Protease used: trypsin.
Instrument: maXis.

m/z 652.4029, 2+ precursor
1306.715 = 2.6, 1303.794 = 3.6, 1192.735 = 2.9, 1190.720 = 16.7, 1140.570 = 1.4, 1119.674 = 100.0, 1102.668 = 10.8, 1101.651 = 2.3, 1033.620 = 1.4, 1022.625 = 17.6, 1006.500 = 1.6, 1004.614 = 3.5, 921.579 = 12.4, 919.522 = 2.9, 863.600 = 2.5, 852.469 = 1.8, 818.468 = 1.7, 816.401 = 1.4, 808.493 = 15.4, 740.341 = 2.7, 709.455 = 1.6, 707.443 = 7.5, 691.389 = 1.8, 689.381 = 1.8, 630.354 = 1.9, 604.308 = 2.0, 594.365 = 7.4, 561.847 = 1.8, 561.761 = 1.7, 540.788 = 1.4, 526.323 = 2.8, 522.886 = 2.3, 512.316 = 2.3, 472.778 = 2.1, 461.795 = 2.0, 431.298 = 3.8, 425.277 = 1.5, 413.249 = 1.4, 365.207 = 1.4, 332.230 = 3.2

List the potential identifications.
IAPTLTLYVGKK, probability 0.99

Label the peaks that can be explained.
332.23 is y3, 431.30 is y4, 594.37 is y5, 707.44 is y6, 808.49 is y7, 921.58 is y8, 1022.63 is y9, 1119.67 is y10, 1190.72 is y11, 1004.61 is y9-H2O, 1303.79 is precursor, 526.32 is PTLTL internal

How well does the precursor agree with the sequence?
Calculated m/z: 652.4028; error: +0.1 ppm.

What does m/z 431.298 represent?
m/z 431.298 is due to y4, that is, the last 4 residues (VGKK), charge 1+.